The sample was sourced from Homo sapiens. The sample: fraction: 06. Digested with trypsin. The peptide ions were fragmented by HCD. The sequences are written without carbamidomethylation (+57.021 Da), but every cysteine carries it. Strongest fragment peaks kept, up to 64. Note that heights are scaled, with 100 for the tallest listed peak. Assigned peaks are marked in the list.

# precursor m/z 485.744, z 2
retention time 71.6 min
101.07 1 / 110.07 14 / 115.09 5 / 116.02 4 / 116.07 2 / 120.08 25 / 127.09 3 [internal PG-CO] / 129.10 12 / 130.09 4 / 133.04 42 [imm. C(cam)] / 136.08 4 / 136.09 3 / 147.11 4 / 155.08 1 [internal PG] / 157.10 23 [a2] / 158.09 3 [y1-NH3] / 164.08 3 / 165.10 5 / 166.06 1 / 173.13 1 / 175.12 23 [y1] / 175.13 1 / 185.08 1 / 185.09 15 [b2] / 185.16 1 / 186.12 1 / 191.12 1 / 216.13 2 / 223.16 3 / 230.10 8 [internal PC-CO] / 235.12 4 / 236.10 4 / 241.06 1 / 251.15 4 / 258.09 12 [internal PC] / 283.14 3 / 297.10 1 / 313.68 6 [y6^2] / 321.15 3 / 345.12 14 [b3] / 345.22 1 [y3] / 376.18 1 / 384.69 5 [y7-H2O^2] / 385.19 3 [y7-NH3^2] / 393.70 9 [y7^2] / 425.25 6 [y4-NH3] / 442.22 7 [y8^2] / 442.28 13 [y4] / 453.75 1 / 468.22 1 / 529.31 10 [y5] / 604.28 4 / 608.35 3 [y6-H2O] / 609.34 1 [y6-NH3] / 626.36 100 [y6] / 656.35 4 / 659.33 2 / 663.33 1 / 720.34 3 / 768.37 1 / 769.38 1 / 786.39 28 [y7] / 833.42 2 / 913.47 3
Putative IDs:
  SPCPSPGIR (prob. 99%)
Modifications: only the fixed ones
Matched intensity: 70%
Backbone bonds with an ion: 7 of 8
Protein: Guanine nucleotide exchange factor DBS (MCF2L, O15068)
Neutral mass: 969.473 Da
Order taken from the database: G7-I8